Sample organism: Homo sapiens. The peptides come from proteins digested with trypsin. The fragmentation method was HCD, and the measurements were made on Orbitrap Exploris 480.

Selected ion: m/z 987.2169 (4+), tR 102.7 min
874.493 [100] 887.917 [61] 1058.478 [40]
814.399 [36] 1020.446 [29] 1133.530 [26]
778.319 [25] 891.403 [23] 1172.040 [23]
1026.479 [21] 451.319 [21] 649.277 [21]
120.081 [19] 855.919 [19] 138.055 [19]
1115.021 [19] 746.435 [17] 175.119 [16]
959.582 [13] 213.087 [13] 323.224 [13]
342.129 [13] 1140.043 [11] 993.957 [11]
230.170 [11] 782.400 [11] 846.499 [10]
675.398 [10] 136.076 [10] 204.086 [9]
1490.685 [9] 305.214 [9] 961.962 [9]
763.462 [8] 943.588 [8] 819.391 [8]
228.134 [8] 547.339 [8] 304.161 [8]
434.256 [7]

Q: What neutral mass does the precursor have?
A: (m/z − 1.00728) × 4 = 3944.838 Da.

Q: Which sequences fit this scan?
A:
#1 (tmtpro)-LEELYRGM(ox)EADM(ox)PDEINIDELLELESEEER, 0.99

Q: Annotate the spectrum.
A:
* 136.08 = imm. Y
* 175.12 = y1
* 213.09 = internal-PD
* 228.13 = internal-IN
* 304.16 = y2
* 305.21 = cleaved tag
* 342.13 = internal-PDE
* 547.34 = b2
* 649.28 = y5
* 778.32 = y6
* 814.40 = b11^2+
* 887.92 = b12^2+
* 891.40 = y7
* 993.96 = b14^2+
* 1020.45 = y8
* 1058.48 = b15^2+
* 1115.02 = b16^2+
* 1133.53 = y9
* 1172.04 = b17^2+
* 1490.69 = y12

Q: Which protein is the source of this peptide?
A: Protein phosphatase 1 regulatory subunit 14A (PPP1R14A, Q96A00), residues 60 to 89.

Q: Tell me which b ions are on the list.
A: b2, b11, b12, b14, b15, b16 and b17.